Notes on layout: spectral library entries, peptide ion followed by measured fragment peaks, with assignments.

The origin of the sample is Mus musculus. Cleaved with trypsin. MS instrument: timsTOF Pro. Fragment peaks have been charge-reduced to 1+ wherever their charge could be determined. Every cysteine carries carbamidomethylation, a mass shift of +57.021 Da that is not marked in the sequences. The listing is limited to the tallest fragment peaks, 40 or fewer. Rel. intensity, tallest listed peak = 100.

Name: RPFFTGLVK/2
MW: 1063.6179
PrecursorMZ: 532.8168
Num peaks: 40
246.181 4 y2
311.679 1
401.229 3 b3
416.284 2 y4
448.265 2
454.764 1 y8^2
470.274 2
477.277 2
520.304 1 a4
548.299 3 b4
632.321 1 b5-17
649.345 7 b5
661.351 1
662.341 4
664.404 1 y6
678.372 4 a6
688.351 2 b6-18
689.340 3 b6-17
706.366 60 b6
724.374 1
732.407 2
773.444 2
774.431 9
791.455 44 a7
802.421 6 b7-17
819.449 68 b7
836.461 1
873.498 4
890.523 34 a8
908.522 3 y8
918.519 29 b8
935.544 1
936.532 3
1005.572 6
1047.610 8
1064.622 100 precursor
1065.545 2
1156.595 2
1270.711 1
1378.738 1
Probability: 99%

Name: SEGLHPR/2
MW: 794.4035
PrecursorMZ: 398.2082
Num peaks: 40
217.080 5 b2
228.101 5
256.150 3
265.180 3
272.169 25 y2
274.101 6 b3
290.165 6
296.065 4
308.169 7 int(GLH)
312.584 3
320.148 3
369.642 3
389.110 4
391.206 5
392.205 9 y3-17
409.190 3
409.229 18 y3
443.732 3
450.229 4
487.249 7
496.248 6 a5
502.977 3
505.263 5
507.290 3
508.653 3
517.211 3
522.318 6 y4
524.245 3 b5
567.162 3
579.335 100 y5
579.406 3
583.814 3
622.332 5
666.315 3
680.466 3
690.364 6 y6-18
691.381 3
692.346 3
708.382 3 y6
709.380 5
Probability: 99%